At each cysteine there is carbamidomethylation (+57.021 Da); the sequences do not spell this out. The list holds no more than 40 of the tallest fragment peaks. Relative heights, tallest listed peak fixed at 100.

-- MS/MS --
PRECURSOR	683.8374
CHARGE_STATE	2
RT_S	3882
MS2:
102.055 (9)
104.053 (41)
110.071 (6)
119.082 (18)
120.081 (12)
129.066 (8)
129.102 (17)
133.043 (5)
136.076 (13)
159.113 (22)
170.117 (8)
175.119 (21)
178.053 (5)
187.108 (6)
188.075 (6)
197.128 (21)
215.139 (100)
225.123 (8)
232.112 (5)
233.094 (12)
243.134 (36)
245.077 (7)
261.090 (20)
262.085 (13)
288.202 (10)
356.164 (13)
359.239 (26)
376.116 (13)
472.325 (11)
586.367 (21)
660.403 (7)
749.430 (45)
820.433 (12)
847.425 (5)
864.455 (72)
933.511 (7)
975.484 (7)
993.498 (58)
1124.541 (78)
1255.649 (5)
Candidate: EIMEN(+0.98)YNIALR
ID confidence: very strong, 99%
Modified residues: deamidation on N5 | Molecular formula: C59H95N15O20S | Matched intensity: 77% | Bonds covered: 9 of 10 | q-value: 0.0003 | Observed mass: 1365.660 Da | Stretches of unproven order: E1-I2
Annotated peaks: a2 215.139, y9 1124.541, y7 864.455, y8 993.498, y6 749.430, Imm-M 104.053, b2 243.134, y3 359.239, y5 586.367, y1 175.119, int ME 261.090, b3-H2O 356.164, Imm-Y 136.076, int MEN(+0.98) 376.116, int ME-CO 233.094, y4 472.325, y2 288.202, a1 102.055, b2-H2O 225.123, y8-H2O 975.484, int EN(+0.98) 245.077, y7-NH3 847.425

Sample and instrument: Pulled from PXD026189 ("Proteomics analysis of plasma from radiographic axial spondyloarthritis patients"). Sample: Homo sapiens. Experimental condition: material: depleted plasma; treatment: adalimumab; clinical group: axial spondyloarthritis, non-responder. enzyme=trypsin. Acquisition was done on Q Exactive HF.